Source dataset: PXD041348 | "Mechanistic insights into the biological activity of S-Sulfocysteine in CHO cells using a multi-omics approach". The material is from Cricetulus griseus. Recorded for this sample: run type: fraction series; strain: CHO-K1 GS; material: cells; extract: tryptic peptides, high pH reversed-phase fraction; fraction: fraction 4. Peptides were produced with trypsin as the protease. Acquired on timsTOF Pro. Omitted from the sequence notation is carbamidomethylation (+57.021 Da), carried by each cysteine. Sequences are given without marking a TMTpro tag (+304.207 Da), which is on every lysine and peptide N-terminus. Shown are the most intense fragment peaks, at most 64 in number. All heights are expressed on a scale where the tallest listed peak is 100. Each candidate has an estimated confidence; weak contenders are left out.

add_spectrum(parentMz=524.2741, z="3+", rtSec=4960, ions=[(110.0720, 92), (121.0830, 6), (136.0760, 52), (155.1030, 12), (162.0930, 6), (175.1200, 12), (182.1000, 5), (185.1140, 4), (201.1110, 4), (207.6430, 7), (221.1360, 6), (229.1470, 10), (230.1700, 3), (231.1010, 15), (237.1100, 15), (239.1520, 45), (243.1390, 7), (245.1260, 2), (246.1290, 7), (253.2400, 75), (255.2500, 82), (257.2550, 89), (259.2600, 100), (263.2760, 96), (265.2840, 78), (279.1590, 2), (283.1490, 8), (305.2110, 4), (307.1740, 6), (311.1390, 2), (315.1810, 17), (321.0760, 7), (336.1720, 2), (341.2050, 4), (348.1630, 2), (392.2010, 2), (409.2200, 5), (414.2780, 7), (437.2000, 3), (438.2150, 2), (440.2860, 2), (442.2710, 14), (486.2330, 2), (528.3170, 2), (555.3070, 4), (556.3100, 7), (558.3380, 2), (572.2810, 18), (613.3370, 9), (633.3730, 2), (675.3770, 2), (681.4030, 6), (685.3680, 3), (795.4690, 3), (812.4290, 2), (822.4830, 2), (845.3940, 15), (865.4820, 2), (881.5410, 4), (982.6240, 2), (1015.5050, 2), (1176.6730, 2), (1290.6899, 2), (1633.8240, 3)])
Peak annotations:
175.1200: y(1) +R
409.2200: y(3) +FS
572.2810: y(4) +Y
685.3680: y(5) +I
845.3940: y(6) +C
1015.5050: y(8) +GI
442.2710: b(1) +H
556.3100: b(2) +N
613.3370: b(3) +G
307.1740: b(3)(2+)
245.1260: y(2)-NH3
414.2780: a(1)
528.3170: a(2)
110.0720: imm. H
136.0760: imm. Y
Putative peptide: HNGICIYFSR (prob. 0.99)
Precursor error: -2.7 ppm | Intensity explained: 24% | Bonds covered: 8 of 9 | Organism: Cricetulus griseus | Measured neutral mass: 1569.800 Da | Residues whose order the peaks leave open: F8-S9